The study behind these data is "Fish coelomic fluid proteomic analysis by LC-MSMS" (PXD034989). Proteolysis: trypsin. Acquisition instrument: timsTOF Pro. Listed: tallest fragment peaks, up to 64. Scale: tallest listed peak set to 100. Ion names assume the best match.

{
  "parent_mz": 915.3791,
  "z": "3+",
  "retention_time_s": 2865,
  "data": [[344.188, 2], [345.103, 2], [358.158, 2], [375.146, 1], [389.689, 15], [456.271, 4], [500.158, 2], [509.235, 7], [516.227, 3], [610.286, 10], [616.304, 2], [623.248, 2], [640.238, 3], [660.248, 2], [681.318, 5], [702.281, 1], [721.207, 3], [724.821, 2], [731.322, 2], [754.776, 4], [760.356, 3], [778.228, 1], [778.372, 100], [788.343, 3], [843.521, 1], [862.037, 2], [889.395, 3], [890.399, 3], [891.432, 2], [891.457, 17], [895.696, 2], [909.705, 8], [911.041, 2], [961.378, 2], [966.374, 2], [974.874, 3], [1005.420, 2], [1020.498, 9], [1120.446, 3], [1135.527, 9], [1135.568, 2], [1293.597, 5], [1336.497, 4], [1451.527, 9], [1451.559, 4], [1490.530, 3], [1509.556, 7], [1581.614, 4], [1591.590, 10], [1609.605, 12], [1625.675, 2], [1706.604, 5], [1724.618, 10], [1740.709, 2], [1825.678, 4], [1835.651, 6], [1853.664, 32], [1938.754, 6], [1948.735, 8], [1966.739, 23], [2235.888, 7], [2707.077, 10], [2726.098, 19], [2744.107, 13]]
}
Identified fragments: 778.37: y7; 1853.66: b16; 1966.74: b17; 891.46: y8; 389.69: y7^2; 2744.11: precursor; 1609.61: b14; 1591.59: b14-18; 610.29: y5; 1724.62: b15; 1135.53: y10; 1020.50: y9; 1451.53: b12; 909.71: precursor-17^3; 1948.74: b17-18; 509.24: y4; 2235.89: b20; 1835.65: b16-18; 1938.75: y18-18; 1293.60: y12; 681.32: y6; 1706.60: b15-18; 1825.68: a16; 754.78: b13^2; 456.27: b3; 1336.50: b11; 640.24: b10^2; 974.87: b17-18^2; 788.34: b6; 889.40: b7; 760.36: y7-18; 1490.53: b13-18; 1625.68: y15; 724.82: y14-17^2; 660.25: b11-17^2; 731.32: b5; 1740.71: y16; 358.16: internal DEL; 616.30: b4
Candidate sequences:
1. RWIC[+57.0215]DGTDDC[+57.0215]GDGTDELPATC[+57.0215]TTK (prob. 0.99)
Formula: C109H170N32O45S3
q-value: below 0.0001
Source protein: Low-density lipoprotein receptor-like (ldlrb, A0A8D0DDB6)
Location: 49-72
Neutral mass: 2743.115 Da